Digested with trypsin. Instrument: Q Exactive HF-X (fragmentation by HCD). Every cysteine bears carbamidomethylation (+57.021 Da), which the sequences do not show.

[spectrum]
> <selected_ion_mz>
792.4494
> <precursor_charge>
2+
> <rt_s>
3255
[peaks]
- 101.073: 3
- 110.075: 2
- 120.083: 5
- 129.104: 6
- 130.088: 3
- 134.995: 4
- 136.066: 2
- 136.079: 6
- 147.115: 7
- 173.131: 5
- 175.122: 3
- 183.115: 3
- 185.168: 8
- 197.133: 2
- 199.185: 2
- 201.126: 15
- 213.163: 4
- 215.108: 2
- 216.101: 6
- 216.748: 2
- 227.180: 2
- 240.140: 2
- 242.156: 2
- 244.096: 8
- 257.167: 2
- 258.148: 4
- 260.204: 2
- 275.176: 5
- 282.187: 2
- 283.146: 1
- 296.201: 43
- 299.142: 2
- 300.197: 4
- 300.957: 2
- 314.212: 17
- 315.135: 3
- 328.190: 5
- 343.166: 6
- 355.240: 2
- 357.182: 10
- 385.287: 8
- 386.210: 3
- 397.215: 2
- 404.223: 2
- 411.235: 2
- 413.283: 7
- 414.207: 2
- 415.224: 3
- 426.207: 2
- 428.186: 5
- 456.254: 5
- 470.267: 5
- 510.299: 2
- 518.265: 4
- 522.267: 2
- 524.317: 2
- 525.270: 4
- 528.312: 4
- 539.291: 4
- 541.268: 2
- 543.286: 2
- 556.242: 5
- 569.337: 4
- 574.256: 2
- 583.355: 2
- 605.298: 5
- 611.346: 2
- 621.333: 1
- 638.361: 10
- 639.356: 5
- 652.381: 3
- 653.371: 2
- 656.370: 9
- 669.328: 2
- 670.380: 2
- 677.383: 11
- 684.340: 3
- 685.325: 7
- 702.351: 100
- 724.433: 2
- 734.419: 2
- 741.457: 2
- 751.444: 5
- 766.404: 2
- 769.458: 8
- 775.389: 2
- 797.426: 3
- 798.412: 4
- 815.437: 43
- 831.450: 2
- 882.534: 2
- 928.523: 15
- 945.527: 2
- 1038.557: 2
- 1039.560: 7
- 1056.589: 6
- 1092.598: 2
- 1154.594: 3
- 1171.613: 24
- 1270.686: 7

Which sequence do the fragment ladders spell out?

Neutral precursor mass: 1582.884 Da, from m/z 792.4494 at charge 2+.

Starting from water plus a proton (19.018), the y series reads from the C-terminus:
y1 147.115: +128.097 = K
y2 275.176: +128.061 = Q
y3 404.223: +129.047 = E
y4 518.265: +114.042 = N
y5 605.298: +87.033 = S
y6 702.351: +97.053 = P
y7 815.437: +113.086 = L/I
y8 928.523: +113.086 = L/I
y9 1056.589: +128.066 = Q
y10 1171.613: +115.024 = D
y11 1270.686: +99.073 = V
Subtract the last y ion from the whole peptide (MH+): 313.21 = a gap that this step does not resolve

b ions: N-terminus first, starting mass one proton (1.007):
b2 201.126: +200.119 = maybe L/I + S, or T + V; order not shown
b3 314.212: +113.086 = L/I
b4 413.283: +99.071 = V
b5 528.312: +115.029 = D
b6 656.370: +128.058 = Q
b7 769.458: +113.088 = L/I
b8 882.534: +113.076 = L/I

These singly charged ions give only part of the sequence: <200.119>LVDQLLPSNEQK. Read L as L or I.

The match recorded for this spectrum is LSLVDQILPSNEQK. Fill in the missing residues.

LS weighs 200.116, for the gap of 200.119.
The peptide's calculated mass is 1582.857 Da.

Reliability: 99%
Assigned peaks:
147.115  y1
275.176  y2
404.223  y3
518.265  y4
605.298  y5
702.351  y6
815.437  y7
928.523  y8
1056.589  y9
1171.613  y10
1270.686  y11
201.126  b2
314.212  b3
413.283  b4
528.312  b5
656.370  b6
769.458  b7
882.534  b8
129.104  y1-H2O
130.088  y1-NH3
258.148  y2-NH3
386.210  y3-H2O
684.340  y6-H2O
685.325  y6-NH3
797.426  y7-H2O
798.412  y7-NH3
456.254  y8-NH3^2+
1039.560  y9-NH3
1154.594  y10-NH3
183.115  b2-H2O
296.201  b3-H2O
510.299  b5-H2O
638.361  b6-H2O
751.444  b7-H2O
173.131  a2
385.287  a4
741.457  a7
185.168  int LV-CO
199.185  int IL-CO
213.163  int LV
216.101  int DQ-CO
227.180  int IL
244.096  int DQ
282.187  int SLV-H2O
299.142  int PSN
300.197  int SLV
328.190  int LVD
343.166  int VDQ
355.240  int QIL
357.182  int DQI
415.224  int SLVD
428.186  int PSNE
470.267  int DQIL
556.242  int PSNEQ
101.073  imm Q